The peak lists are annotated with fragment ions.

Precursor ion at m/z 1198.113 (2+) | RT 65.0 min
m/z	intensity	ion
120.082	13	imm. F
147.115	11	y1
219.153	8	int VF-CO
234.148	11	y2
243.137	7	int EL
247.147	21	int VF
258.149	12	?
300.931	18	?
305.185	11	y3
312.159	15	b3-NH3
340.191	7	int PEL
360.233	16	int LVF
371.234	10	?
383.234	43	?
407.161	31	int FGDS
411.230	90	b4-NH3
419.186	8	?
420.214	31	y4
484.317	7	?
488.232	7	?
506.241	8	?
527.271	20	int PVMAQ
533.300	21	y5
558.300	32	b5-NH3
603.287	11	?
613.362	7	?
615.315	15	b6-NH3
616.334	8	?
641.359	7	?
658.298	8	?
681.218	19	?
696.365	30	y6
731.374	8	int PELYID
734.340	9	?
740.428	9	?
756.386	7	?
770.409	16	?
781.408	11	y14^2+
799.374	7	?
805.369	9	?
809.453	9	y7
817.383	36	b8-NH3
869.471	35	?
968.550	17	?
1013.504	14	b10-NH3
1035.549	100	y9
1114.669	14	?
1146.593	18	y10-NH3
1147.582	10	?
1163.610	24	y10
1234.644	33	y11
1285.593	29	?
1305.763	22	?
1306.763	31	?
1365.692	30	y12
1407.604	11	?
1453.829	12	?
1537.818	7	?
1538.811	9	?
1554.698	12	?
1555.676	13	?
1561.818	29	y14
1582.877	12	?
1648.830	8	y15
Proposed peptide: QSLVFGDSPVMAQPELYIDASK (confidence 0.99)
Modified residues: none | Elemental formula: C107H167N25O35S | Calculated monoisotopic mass: 2394.1777 Da | Backbone bonds with an ion: 13 of 21 | Source protein: NAD(P)H-dependent oxidoreductase (RAK27_02740, A0AAW9JMD9) | Protein positions: 128-149 | Taxon: Carnobacterium maltaromaticum | Measured neutral mass: 2394.211 Da

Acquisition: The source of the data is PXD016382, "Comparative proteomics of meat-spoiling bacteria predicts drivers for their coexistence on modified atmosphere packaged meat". Conditions of this sample: material: bacterial cells; medium: meat simulation medium; time: exponential growth phase. Proteins were digested with trypsin. These are HCD spectra acquired on Q Exactive HF-X.